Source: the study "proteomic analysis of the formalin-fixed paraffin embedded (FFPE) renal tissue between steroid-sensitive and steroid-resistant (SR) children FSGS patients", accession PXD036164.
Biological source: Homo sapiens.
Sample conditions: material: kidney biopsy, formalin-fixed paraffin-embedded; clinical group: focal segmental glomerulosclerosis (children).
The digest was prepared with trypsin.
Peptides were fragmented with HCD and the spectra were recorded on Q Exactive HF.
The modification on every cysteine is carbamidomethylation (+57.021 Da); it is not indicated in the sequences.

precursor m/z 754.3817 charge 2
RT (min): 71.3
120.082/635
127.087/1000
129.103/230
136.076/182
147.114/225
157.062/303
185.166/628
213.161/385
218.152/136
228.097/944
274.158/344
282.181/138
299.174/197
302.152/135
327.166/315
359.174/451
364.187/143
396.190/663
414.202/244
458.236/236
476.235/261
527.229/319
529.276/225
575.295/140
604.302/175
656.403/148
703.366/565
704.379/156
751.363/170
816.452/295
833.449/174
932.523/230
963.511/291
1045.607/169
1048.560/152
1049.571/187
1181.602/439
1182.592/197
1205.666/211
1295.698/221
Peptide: (+27.99)-QAVSMFLGAVEEAK [0.90]
Cleavages seen: 11 of 13
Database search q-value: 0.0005
Fragment ions:
immonium F: 120.082
y1-18: 129.103
y1: 147.114
b1: 157.062
y2: 218.152
b2: 228.097
a3: 299.174
b3: 327.166
b4-18: 396.190
b4: 414.202
y4-18: 458.236
y4: 476.235
b5-18: 527.229
y5: 575.295
y7: 703.366
y8: 816.452
y9: 963.511
y11: 1181.602